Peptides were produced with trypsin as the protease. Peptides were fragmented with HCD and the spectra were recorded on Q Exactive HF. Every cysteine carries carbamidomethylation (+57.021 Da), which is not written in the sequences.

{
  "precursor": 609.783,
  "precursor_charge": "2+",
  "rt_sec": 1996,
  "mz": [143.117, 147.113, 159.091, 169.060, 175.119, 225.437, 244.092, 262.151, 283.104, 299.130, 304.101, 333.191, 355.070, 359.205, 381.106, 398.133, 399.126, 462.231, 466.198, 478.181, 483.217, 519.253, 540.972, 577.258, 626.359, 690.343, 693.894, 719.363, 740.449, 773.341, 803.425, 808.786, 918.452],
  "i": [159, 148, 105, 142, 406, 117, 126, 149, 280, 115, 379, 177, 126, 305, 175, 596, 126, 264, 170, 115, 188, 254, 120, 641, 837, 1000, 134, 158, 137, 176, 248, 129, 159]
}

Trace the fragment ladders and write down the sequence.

Neutral mass 1217.551 Da (precursor m/z 609.783, 2+).

y-ion ladder, read starting at the C-terminus, from H2O plus a proton (19.018):
y1 175.119: +156.101 = R
y2 262.151: +87.032 = S
y3 333.191: +71.040 = A
y4 462.231: +129.040 = E
y5 577.258: +115.027 = D
y6 690.343: +113.085 = L/I
y7 803.425: +113.082 = L/I
y8 918.452: +115.027 = D
Delta (MH+ - last y): 300.11 = a mass that would fit H + Y, or N + W

What the steps support is [gap 300.11]DLLDEASR; they leave the rest open. Mass does not tell L from I, so L stands for either.

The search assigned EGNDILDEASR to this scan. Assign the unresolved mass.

Gap 300.11 -> EGN (300.107)
The whole peptide comes to 1217.552 Da, against 1217.551 measured.

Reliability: confident
Identified fragments:
169.060 → b2-H2O
175.119 → y1
262.151 → y2
283.104 → b3-H2O
333.191 → y3
398.133 → b4-H2O
462.231 → y4
577.258 → y5
690.343 → y6
803.425 → y7
918.452 → y8